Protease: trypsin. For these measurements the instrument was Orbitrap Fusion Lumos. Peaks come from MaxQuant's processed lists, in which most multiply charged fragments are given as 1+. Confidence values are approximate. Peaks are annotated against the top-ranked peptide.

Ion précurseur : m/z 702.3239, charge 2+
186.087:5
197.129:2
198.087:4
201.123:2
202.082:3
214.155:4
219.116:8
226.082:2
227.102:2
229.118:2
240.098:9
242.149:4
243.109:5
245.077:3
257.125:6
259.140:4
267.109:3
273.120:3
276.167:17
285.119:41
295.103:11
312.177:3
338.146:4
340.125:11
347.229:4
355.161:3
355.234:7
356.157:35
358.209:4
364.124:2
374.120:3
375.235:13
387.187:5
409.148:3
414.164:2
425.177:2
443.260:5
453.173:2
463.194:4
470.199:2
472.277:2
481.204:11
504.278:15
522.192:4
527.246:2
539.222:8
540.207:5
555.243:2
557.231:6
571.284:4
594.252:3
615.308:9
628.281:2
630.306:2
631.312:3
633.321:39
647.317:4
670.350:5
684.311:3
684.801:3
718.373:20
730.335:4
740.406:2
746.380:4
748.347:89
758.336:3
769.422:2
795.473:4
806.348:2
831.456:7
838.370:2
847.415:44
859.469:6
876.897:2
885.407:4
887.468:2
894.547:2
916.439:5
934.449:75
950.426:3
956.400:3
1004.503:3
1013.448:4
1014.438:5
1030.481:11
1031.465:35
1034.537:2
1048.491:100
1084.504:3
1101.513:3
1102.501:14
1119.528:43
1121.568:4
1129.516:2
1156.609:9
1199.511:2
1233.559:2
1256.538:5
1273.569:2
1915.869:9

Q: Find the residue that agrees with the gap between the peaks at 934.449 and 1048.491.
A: The difference is 114.042, which corresponds to asparagine (N), residue mass 114.043.

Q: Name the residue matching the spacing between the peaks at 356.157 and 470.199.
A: The observed gap, 114.042, agrees with the residue mass of asparagine (N), 114.043.

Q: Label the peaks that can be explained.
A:
* 276.167 = y2 +TR
* 375.235 = y3 +V
* 504.278 = y4 +E
* 633.321 = y5 +E
* 748.347 = y6 +D
* 847.415 = y7 +V
* 934.449 = y8 +S
* 1048.491 = y9 +N
* 1119.528 = y10 +A
* 285.119 = b3 +[+42.0106]-AGN
* 356.157 = b4 +A
* 470.199 = b5 +N
* 557.231 = b6 +S
* 259.140 = y2-17
* 358.209 = y3-17
* 615.308 = y5-18
* 730.335 = y6-18
* 916.439 = y8-18
* 1030.481 = y9-18
* 1031.465 = y9-17
* 1101.513 = y10-18
* 1102.501 = y10-17
* 1273.569 = y12-17
* 267.109 = b3-18
* 338.146 = b4-18
* 453.173 = b5-17
* 539.222 = b6-18
* 540.207 = b6-17
* 257.125 = a3
* 186.087 = internal NA
* 201.123 = internal VT
* 202.082 = internal NS
* 229.118 = internal EV
* 243.109 = internal GNA
* 245.077 = internal DE
* 273.120 = internal ANS
* 374.120 = internal DEE

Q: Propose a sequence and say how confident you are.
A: [+42.0106]-AGNANSVDEEVTR (prob. 0.99)

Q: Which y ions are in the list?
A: y2, y3, y4, y5, y6, y7, y8, y9 and y10.

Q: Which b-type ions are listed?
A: b3, b4, b5 and b6.

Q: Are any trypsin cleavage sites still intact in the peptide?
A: No missed cleavages.